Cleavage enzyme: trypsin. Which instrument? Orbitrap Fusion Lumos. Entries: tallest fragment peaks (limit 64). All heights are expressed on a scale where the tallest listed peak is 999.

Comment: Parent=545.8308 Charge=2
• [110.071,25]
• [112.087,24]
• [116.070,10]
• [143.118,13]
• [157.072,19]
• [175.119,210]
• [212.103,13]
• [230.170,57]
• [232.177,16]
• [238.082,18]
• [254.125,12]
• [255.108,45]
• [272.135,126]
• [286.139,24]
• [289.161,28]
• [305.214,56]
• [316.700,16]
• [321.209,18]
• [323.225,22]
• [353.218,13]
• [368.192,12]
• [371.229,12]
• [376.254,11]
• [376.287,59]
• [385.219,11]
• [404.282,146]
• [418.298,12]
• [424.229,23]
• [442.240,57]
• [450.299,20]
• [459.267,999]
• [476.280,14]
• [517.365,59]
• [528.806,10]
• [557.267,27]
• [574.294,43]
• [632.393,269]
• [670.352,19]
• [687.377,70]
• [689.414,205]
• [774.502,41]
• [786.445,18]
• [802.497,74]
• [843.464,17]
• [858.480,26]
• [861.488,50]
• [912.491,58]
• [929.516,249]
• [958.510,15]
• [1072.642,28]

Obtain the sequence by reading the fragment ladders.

Precursor (2+) at m/z 545.8308: neutral mass 1089.647 Da.

y ladder, starting at 19.018 for water plus a proton, read from the C-terminus:
y1 175.119: +156.101 = R
y2 289.161: +114.042 = N
y4 459.267: +170.106 = a gap that fits A + V, or G + L/I (order open)
y5 574.294: +115.027 = D
y6 687.377: +113.083 = L/I
From the end of the y ladder to the whole peptide (MH+): 403.28 = V with the terminal +304.21

b ladder, starting at 1.007 for a proton, read from the N-terminus:
b1 404.282: +403.275 = V with the terminal +304.21
b2 517.365: +113.083 = L/I
b3 632.393: +115.028 = D
b4 689.414: +57.021 = G
b5 802.497: +113.083 = L/I
Mass difference, last b ion to MH+ minus H2O: 270.15 = a gap that fits N + R (order open)

Matched to [TMTpro]-VLDGLNR, 1089.647 Da calc. The ladders do not distinguish L from I.

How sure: secure
Peak assignments: immonium R-NH3 112.087 | y1 175.119 | y2-NH3 272.135 | internal LDG 286.139 | y2 289.161 | tag ion 305.214 | a1 376.287 | y3-NH3 385.219 | b1 404.282 | y4-NH3 442.240 | y4 459.267 | b2 517.365 | y5-NH3 557.267 | y5 574.294 | b3 632.393 | y6-NH3 670.352 | y6 687.377 | b4 689.414 | a5 774.502 | b5 802.497